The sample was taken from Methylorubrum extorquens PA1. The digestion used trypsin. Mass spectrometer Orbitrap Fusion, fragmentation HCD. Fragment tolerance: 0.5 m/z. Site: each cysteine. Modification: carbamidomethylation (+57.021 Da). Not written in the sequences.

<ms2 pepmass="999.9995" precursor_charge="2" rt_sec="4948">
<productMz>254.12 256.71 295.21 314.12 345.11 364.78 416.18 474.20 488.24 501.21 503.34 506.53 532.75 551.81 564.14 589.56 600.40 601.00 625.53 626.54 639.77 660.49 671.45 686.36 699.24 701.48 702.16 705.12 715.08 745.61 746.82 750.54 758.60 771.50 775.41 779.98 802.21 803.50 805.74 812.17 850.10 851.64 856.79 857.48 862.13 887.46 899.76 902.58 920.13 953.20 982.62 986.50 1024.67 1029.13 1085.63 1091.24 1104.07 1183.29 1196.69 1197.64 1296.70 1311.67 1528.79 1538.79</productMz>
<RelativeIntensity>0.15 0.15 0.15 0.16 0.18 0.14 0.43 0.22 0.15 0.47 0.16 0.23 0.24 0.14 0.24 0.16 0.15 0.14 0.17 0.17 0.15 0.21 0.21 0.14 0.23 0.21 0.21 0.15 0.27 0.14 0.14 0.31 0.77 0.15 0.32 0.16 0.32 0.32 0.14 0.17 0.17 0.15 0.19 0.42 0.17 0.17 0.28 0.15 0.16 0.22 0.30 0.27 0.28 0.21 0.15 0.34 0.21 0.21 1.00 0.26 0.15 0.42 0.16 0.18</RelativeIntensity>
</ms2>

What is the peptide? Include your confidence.
AANGFGGLDPIEVGLSGPGDR (0.99)

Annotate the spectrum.
314.12 (b4); 501.21 (y5 or b6-17); 671.45 (b8-17); 701.48 (y7); 758.60 (y8); 775.41 (a9); 803.50 (b9); 857.48 (y9); 986.50 (y10); 1196.69 (y12); 1197.64 (y12 M+1); 1311.67 (y13); 1538.79 (y16)

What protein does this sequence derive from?
histidine kinase (KEC54_14680, A0AAX3W8X6), residues 412 to 432 (not unique: other genes encoding it, 1).

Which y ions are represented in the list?
y7, y8, y9, y10, y12, y13 and y16.

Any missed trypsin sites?
Missed sites: 0.

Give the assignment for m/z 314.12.
Ion: b4. m/z: 314.12. Corresponds to the first 4 residues (AANG), charge 1+.